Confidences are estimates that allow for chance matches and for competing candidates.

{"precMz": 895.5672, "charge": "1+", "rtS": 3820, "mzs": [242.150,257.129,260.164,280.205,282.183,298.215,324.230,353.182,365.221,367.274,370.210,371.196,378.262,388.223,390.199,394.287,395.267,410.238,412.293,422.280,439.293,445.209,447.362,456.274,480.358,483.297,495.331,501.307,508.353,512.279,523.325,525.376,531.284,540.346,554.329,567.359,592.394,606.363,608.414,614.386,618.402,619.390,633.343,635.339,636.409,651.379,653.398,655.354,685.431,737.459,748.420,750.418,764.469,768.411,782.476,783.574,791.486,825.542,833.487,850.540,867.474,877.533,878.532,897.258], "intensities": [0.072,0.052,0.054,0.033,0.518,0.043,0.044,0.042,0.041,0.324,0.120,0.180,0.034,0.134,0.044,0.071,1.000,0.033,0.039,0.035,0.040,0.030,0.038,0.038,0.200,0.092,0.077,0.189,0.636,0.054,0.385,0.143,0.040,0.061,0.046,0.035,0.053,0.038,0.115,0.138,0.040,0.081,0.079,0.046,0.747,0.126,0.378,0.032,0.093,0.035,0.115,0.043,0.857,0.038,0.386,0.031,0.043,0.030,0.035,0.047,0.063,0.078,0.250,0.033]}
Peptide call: LPALLQQL, probability 50% / LPALLQQI, probability 50%
Precursor neutral mass: 894.560 Da
Annotation, taking the likeliest candidate:
260.16 y2
388.22 y3
501.31 y4
614.39 y5
685.43 y6
782.48 y7
282.18 b3
395.27 b4
508.35 b5
636.41 b6
764.47 b7
242.15 y2-18
370.21 y3-18
483.30 y4-18
618.40 b6-18
619.39 b6-17
367.27 a4
480.36 a5
608.41 a6
878.53 precursor-17
257.13 int(QQ)
298.22 int(ALL)
523.33 int(PALLQ)
651.38 int(PALLQQ)

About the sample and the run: Species: Homo sapiens. Sample conditions: material: pancreatic islets; clinical group: non-diabetic donor; treatment: none (untreated); extract: HLA class I-bound peptides (W6/32 immunoprecipitation). Digestion protocol: none (no protease). Which instrument? timsTOF SCP.